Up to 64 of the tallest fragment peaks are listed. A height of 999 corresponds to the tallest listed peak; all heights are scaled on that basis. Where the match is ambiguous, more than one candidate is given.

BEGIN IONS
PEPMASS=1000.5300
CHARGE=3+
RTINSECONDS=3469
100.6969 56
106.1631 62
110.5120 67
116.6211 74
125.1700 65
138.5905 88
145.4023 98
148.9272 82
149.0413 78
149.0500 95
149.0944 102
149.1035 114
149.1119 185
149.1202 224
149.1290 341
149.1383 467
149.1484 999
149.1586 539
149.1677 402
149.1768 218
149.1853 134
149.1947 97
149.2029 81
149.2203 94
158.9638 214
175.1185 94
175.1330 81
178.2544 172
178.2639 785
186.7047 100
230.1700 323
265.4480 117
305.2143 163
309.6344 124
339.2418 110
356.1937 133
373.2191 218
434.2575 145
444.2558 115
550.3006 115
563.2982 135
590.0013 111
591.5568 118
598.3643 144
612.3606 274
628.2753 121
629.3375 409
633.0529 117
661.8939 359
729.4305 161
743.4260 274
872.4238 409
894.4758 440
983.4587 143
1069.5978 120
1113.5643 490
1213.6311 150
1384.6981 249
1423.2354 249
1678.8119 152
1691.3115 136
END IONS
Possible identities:
1) [TMTpro]-EEVK[TMTpro]EVYMGNVIQGGEGQAPTR (prob. 0.99)
Mods: a TMTpro tag on the N-terminus and a TMTpro tag on K4; Precursor error: +0.1 ppm; Explained intensity: 30%; Backbone bonds with an ion: 12 of 21; From protein: Acetyl-CoA acetyltransferase, mitochondrial (Acat1, Q8QZT1); Position in protein: 81-102; Species: Mus musculus; Measured neutral mass: 2998.568 Da; Stretches of unproven order: V3-E5, M8-N10, I12-Q13, G14-E16, G17-Q18, P20-T21
Identified fragments: 175.1185: y1; 373.2191: y3; 444.2558: y4; 629.3375: y6; 872.4238: y9; 1113.5643: y11; 434.2575: b1; 563.2982: b2; 612.3606: b5^2; 661.8939: b6^2; 743.4260: b7^2; 894.4758: b10^2; 356.1937: y3-17; 983.4587: y10-17; 305.2143: tag ion

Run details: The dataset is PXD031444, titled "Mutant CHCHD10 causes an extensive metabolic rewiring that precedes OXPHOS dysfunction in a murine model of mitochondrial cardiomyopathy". The sample originates from Mus musculus. Sample details: material: heart. The protein sample was treated with trypsin for digestion. Recorded with HCD fragmentation (instrument: Orbitrap Fusion Lumos).